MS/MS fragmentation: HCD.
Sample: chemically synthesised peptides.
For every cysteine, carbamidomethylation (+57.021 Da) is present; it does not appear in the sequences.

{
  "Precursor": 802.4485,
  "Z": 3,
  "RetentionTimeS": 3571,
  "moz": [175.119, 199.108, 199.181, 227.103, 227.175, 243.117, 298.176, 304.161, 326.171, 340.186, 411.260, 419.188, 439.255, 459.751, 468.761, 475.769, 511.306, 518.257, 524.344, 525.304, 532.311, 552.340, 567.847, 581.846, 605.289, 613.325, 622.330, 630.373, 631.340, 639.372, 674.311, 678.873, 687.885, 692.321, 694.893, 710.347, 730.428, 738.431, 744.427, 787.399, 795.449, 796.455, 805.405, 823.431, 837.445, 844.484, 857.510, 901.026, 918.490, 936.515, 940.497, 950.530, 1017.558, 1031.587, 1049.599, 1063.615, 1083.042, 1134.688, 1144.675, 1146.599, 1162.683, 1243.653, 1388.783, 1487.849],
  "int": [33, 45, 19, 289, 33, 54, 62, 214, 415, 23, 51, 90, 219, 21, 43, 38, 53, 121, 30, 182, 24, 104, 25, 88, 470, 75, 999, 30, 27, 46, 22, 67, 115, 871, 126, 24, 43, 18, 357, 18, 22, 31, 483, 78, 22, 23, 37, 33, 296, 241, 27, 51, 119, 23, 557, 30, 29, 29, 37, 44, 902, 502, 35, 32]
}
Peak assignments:
175.119  y1 +R
304.161  y2 +E
419.188  y3 +D
518.257  y4 +V
605.289  y5 +S
692.321  y6 +S
805.405  y7 +L
918.490  y8 +L
459.751  y8²⁺
1017.558  y9 +V
1146.599  y10 +E
1243.653  y11 +P
622.330  y11²⁺
678.873  y12²⁺ +I
710.347  b7
823.431  b8 +L
936.515  b9 +I
468.761  b9²⁺
1049.599  b10 +L
525.304  b10²⁺
1162.683  b11 +I
581.846  b11²⁺
630.373  b12²⁺ +P
1388.783  b13 +E
694.893  b13²⁺
1487.849  b14 +V
744.427  b14²⁺
857.510  b16²⁺ +LL
901.026  b17²⁺ +S
674.311  y6-H2O
787.399  y7-H2O
613.325  y11-H2O²⁺
1031.587  b10-H2O
1144.675  b11-H2O
1134.688  a11
199.108  int PE-CO
199.181  int LI-CO
227.103  int PE
227.175  int LI
326.171  int PEV
340.186  int IPE
439.255  int IPEV
552.340  int PEVLL
639.372  int PEVLLS
Candidate peptides:
- VSLDGHTLILIPEVLLSSVDER - almost certain, 99%
Precursor error: +1.0 ppm | Backbone bonds with an ion: 15 of 21 | Neutral mass: 2404.324 Da | Order not shown by the fragments: V1-T7